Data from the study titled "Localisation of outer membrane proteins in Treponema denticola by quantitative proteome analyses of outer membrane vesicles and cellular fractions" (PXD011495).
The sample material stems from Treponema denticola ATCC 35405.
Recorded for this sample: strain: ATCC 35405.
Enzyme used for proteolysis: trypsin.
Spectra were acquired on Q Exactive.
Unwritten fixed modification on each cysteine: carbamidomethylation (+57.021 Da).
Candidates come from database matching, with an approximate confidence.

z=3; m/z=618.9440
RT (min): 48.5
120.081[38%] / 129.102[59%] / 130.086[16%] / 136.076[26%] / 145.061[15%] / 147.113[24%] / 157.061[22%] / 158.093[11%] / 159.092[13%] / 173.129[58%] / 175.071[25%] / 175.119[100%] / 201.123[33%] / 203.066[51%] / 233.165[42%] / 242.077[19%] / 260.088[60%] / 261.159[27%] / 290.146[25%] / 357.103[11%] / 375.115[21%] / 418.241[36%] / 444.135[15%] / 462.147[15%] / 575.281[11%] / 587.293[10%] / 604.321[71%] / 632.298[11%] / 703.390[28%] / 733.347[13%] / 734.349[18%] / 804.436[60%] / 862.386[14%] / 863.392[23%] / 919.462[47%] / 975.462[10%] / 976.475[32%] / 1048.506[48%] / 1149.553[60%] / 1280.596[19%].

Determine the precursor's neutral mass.
1853.810 Da, calculated as (m/z − 1.00728) × 3.

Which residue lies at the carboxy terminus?
R = arginine.

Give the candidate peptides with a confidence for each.
1. ISDSGDMTEDTVWKDR	99%

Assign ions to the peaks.
175.119 y1 | 604.321 y4 | 260.088 internal DSG | 1149.553 y9 | 804.436 y6 | 173.129 a2 | 203.066 internal SD | 1048.506 y8 | 919.462 y7 | 418.241 y3 | 201.123 b2 | 703.390 y5 | 175.071 internal SD-CO | 290.146 y2 | 375.115 internal DSGD | 1280.596 y10 | 242.077 internal DSG-H2O | 145.061 internal SG | 159.092 imm. W | 158.093 y1-NH3 | 575.281 y9++ | 587.293 y4-NH3

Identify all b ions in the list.
b2.

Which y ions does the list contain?
y1, y2, y3, y4, y5, y6, y7, y8, y9 and y10.